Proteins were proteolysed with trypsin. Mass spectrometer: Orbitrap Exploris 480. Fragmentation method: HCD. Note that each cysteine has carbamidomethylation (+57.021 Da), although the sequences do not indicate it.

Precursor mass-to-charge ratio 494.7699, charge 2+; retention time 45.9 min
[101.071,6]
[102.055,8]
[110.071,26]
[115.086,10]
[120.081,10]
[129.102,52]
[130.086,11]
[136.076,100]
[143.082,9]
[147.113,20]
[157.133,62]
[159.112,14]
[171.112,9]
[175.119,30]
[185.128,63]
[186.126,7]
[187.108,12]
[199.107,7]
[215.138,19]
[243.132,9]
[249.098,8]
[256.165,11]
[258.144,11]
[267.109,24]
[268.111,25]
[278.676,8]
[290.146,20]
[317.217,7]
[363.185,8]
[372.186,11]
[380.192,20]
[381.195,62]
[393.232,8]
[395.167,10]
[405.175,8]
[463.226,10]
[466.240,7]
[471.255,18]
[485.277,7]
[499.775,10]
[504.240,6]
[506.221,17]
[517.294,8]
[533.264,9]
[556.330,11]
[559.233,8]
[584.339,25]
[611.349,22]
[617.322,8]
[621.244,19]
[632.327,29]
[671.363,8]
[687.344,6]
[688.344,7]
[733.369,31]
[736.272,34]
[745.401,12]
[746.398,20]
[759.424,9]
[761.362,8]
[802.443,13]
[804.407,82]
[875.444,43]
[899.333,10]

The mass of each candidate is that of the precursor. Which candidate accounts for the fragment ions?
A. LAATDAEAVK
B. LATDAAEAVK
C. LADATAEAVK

Choice A, LAATDAEAVK.

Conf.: firm, 99%
Fragment annotation:
102.055	imm. E
129.102	y1-H2O+
130.086	y1-NH3+
147.113	y1+
157.133	a2+
185.128	b2+
256.165	b3+
317.217	y3+
517.294	y5+
632.327	y6+
733.369	y7+
804.407	y8+
875.444	y9+
Another precursor seems to contribute: AGKDVLYDDTDDR, 3+, precursor 494.89. Ions: y1+ 175.119, y2+ 290.146, b4+ 372.186, b5+ 471.255, y4+ 506.221, b6+ 584.339, y5+ 621.244, y6+ 736.272, y7+ 899.333